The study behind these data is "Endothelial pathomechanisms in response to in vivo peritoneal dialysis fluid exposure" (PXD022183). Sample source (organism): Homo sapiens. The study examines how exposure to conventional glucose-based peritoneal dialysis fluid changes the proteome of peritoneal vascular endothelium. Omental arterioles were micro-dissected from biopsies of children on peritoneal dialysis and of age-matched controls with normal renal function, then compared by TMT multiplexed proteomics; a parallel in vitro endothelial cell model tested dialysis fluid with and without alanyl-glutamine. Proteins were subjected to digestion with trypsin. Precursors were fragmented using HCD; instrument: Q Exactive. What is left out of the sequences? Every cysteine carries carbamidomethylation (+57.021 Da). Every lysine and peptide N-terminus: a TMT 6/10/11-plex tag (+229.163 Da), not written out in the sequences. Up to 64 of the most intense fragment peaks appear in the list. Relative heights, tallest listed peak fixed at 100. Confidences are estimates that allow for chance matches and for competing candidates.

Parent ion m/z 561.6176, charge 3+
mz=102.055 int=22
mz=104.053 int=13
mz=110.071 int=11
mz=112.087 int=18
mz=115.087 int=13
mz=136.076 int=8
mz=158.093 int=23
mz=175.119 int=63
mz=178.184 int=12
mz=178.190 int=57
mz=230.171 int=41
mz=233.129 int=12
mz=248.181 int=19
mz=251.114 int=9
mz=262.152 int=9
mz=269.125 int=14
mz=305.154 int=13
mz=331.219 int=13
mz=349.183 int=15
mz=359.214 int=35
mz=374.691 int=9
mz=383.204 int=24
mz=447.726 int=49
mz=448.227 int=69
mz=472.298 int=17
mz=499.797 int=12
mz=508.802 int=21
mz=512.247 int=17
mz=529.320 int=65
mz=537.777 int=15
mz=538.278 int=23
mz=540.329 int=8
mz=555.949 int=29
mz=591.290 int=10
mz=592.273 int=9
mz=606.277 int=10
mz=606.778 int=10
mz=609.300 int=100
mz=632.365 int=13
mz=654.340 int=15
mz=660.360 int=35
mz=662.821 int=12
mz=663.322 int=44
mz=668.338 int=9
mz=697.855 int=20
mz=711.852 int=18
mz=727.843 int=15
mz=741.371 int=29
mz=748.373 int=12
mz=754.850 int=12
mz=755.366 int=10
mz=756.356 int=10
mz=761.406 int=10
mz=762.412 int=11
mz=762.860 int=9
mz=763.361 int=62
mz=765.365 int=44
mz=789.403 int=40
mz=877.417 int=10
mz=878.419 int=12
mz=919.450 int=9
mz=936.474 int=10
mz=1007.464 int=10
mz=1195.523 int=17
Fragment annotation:
E immonium 102.06
M immonium 104.05
R-NH3 immonium 112.09
Y immonium 136.08
y(1)-NH3+ 158.09
y(1)+ 175.12
cleaved tag 230.17
y(2)+ 262.15
y(5)++ 305.15
a(1)+ 331.22
y(3)+ 349.18
b(1)+ 359.21
y(6)-NH3++ 374.69
y(6)++ 383.20
y(7)++ 447.73
b(2)+ 472.30
y(4)+ 512.25
b(3)+ 529.32
b(7)++ 537.78
y(5)-H2O+ 591.29
y(5)-NH3+ 592.27
y(10)++ 606.28
y(10)++ isotope 606.78
y(5)+ 609.30
a(4)+ 632.37
b(4)+ 660.36
y(11)++ 662.82
y(6)-NH3+ 748.37
a(5)+ 761.41
b(5)+ 789.40
y(7)-NH3+ 877.42
Sequence: ELGMEERPYSSR (confidence 99%)
Molecular formula: C68[13C]4H116N19[15N]O24S
Monoisotopic mass: 1681.8297 Da
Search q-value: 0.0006
Measured neutral mass: 1681.831 Da
Order not fixed by the main ion series: none